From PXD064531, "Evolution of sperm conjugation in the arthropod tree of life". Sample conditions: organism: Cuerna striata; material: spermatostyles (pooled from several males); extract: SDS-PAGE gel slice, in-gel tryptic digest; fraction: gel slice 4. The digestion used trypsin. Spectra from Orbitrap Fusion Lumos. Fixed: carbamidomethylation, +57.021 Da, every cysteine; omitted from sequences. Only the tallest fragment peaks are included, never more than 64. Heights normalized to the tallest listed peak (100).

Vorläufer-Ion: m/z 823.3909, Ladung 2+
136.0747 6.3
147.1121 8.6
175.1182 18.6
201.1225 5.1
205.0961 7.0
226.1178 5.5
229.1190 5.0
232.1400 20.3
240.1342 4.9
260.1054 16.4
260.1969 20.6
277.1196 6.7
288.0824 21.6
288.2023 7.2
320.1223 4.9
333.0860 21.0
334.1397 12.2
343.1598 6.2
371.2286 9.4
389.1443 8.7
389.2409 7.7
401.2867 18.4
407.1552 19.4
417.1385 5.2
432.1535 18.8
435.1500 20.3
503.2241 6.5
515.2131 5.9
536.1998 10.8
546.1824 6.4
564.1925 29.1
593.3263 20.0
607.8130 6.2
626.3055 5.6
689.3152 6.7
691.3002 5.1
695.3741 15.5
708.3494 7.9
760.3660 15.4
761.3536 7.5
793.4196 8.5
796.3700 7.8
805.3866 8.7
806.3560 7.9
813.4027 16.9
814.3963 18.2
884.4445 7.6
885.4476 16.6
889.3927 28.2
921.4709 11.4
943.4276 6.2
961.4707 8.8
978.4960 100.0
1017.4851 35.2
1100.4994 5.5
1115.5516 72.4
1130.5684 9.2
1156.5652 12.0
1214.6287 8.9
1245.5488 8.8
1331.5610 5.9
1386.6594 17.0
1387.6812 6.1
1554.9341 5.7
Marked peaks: 175.1182 y1, 288.2023 y2, 401.2867 y3, 793.4196 y6, 921.4709 y7, 978.4960 y8, 1115.5516 y9, 1214.6287 y10, 607.8130 y10^2+, 1386.6594 y12, 260.1054 b2, 432.1535 b4, 961.4707 y8-NH3, 814.3963 p-H2O^2+, 333.0860 CGD internal, 343.1598 NDL internal, 136.0747 imm Y
Suggested sequence: VCGDVHGQYNDLLR
Estimated confidence: firm, 99%
Mods: only the fixed ones | Formula: C69H108N22O23S | Calculated monoisotopic mass: 1644.7678 Da | Mass error: -0.4 ppm | Matched intensity: 41% | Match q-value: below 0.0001